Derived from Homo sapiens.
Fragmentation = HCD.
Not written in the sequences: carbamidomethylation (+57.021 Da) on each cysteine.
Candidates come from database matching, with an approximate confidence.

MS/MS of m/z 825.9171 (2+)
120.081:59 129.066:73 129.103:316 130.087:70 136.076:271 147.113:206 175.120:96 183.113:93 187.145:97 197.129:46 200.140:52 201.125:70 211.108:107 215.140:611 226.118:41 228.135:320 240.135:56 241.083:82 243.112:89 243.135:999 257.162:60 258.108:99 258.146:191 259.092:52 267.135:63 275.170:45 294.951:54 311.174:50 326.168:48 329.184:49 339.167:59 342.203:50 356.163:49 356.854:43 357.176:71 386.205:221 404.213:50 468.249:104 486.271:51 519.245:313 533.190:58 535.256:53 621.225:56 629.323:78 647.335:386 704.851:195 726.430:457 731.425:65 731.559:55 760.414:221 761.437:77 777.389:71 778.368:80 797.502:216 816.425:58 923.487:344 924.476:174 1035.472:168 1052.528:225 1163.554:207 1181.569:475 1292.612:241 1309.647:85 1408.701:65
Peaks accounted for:
y1: 147.11
y2: 275.17
y3: 404.21
y4: 519.25
y5: 647.34
y6: 760.41
y7: 923.49
y8: 1052.53
y9: 1181.57
y10: 1309.65
y11: 1408.70
y11²⁺: 704.85
b2: 243.14
b3: 342.20
y1-H2O: 129.10
y1-NH3: 130.09
y2-H2O: 257.16
y2-NH3: 258.15
y3-H2O: 386.21
y5-H2O: 629.32
y9-H2O: 1163.55
y10-NH3: 1292.61
a2: 215.14
int. VQ-CO: 200.14
int. VQ: 228.14
int. EE-H2O: 241.08
int. QE: 258.11
int. EE: 259.09
int. EVQ-H2O: 339.17
int. EVQ: 357.18
imm. Y: 136.08
Assignment: LEVQEEYIKDEQK
Match confidence: confident, 99%
Mass error: +2.9 ppm
Cleavages seen: 11 of 12
From protein: 26S proteasome regulatory subunit 6B (PSMC4, P43686)
Species: Homo sapiens
Order taken from the database: L1-E2